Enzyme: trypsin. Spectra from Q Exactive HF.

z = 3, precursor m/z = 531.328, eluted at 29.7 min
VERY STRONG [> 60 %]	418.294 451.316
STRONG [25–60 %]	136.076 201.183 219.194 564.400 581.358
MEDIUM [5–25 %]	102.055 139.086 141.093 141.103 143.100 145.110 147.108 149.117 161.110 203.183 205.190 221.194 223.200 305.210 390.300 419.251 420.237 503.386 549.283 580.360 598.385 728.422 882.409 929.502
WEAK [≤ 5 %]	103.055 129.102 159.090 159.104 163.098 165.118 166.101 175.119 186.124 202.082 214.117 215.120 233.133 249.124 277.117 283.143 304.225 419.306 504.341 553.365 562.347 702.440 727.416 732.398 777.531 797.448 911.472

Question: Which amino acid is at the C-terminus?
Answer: Lysine, written K.

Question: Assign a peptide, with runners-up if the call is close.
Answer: [+304.2054]-LYFSNVLK[+304.2054] [high]

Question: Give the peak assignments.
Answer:
451.316,y1
564.400,y2
418.294,b1
581.358,b2
728.422,b3
929.502,b5
797.448,b4-H2O
390.300,a1
553.365,a2
186.124,NV-CO internal
202.082,SN internal
214.117,NV internal
136.076,Y immonium
305.210,tag ion

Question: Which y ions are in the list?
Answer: y1 and y2.

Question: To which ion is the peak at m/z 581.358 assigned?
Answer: mz=581.358; ion=b2; description=the first 2 residues (LY), charge 1+

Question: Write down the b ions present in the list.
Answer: b1, b2, b3 and b5.